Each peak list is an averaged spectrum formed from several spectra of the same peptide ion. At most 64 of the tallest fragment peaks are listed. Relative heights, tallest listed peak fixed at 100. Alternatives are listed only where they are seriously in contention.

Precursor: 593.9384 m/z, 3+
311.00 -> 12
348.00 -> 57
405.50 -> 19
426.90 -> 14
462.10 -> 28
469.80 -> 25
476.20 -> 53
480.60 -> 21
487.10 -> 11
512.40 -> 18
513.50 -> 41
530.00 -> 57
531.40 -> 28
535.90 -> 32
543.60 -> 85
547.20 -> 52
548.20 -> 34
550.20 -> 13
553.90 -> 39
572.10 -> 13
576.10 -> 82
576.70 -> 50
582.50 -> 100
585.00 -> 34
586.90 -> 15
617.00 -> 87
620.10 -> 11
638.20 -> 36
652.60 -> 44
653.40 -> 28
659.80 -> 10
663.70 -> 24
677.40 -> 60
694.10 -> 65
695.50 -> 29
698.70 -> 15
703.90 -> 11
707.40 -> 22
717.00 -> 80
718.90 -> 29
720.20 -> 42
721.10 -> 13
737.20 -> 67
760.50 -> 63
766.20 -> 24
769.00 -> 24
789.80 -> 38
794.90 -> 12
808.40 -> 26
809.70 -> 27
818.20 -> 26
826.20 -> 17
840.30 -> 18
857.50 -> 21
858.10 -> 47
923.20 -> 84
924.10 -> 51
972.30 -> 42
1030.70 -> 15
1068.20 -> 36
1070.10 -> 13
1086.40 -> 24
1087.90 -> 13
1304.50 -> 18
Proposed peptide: ANM(+15.99)FGTVADYFAQSNK [0.99]
Molecular formula: C78H114N20O26S; Monoisotopic mass: 1778.7934 Da; Matched intensity: 46%; Cleavages seen: 9 of 15; Source protein: 5-keto-4-deoxy-D-glucarate aldolase (garL, P23522); Position in protein: 129-144; Organism: Escherichia coli; Residues the ladder does not order: A1-T6, N15-K16
Peak labels: 348.00 = y(3)+, 462.10 = b(9)++ or b(4)-H2O+, 476.20 = y(4)+, 487.10 = y(8)++, 543.60 = b(10)++, 547.20 = y(5)+, 572.10 = y(10)++, 617.00 = b(11)++, 620.10 = b(6)-H2O+, 638.20 = b(6)+, 652.60 = b(12)++, 694.10 = y(6)+, 717.00 = b(13)++, 737.20 = b(7)+, 760.50 = b(14)++, 808.40 = b(15)-H2O++ or b(8)+, 840.30 = y(7)-NH3+, 857.50 = y(7)+, 923.20 = b(9)+, 924.10 = b(9)+ isotope, 972.30 = y(8)+, 1086.40 = b(10)+, 1304.50 = b(12)+

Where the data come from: The biological material was derived from Escherichia coli. Acquired with CID fragmentation. Fragment m/z values are accurate only to about 0.5.